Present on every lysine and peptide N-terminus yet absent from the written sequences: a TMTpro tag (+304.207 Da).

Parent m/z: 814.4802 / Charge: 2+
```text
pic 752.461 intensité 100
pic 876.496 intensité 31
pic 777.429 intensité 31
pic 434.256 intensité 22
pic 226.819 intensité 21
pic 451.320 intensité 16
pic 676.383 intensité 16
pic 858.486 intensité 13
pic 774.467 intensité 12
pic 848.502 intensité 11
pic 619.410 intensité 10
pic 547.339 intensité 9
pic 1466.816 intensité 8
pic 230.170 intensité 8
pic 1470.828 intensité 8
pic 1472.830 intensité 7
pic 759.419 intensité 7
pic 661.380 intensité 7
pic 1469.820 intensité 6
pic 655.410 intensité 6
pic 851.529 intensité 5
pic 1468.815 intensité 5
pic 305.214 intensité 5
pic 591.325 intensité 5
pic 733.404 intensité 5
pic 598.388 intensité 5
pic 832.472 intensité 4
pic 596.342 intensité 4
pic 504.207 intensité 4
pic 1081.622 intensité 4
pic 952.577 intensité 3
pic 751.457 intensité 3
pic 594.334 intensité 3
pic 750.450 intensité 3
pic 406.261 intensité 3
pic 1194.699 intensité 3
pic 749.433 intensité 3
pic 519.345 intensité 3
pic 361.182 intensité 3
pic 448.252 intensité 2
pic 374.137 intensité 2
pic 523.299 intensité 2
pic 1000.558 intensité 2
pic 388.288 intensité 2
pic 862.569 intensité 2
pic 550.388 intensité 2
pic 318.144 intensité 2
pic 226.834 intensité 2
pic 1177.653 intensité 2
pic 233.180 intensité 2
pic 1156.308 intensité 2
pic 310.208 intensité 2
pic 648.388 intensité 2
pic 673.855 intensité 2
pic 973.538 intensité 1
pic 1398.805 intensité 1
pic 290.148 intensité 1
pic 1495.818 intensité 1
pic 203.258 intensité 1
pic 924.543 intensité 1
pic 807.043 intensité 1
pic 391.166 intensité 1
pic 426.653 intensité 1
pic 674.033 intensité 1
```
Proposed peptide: ELETVPGFK
Estimated confidence: 99%
Close rivals: none in contention
Modifications: only the fixed ones; Calculated mass: 1626.9478 Da; Error: -1.2 ppm; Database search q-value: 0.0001; Protein: Aspartate aminotransferase (aspC, Q6MQ59); Residues the ladder does not order: none
Peak assignments: 451.32 = y1+; 598.39 = y2+; 655.41 = y3+; 752.46 = y4+; 851.53 = y5+; 952.58 = y6+; 1081.62 = y7+; 1194.70 = y8+; 434.26 = b1+; 547.34 = b2+; 676.38 = b3+; 777.43 = b4+; 876.50 = b5+; 759.42 = b4-H2O+; 858.49 = b5-H2O+; 406.26 = a1+; 519.35 = a2+; 648.39 = a3+; 749.43 = a4+; 848.50 = a5+; 305.21 = cleaved tag
Probably co-isolated: EINLPEM[Oxidation]QAGSSIMPAK/3 at m/z 814.11, with 619.41 = y3+; 661.38 = b3+; 750.45 = y4+; 774.47 = b4+; 1000.56 = b6+

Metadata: The sample comes from Bdellovibrio bacteriovorus HD100. Sample conditions: strain: HD100 and K-12 MG1655; material: cell pellet; genotype: wild type; medium: Ca/HEPES buffer. The digesting enzyme was trypsin. These spectra were measured on Orbitrap Fusion Lumos.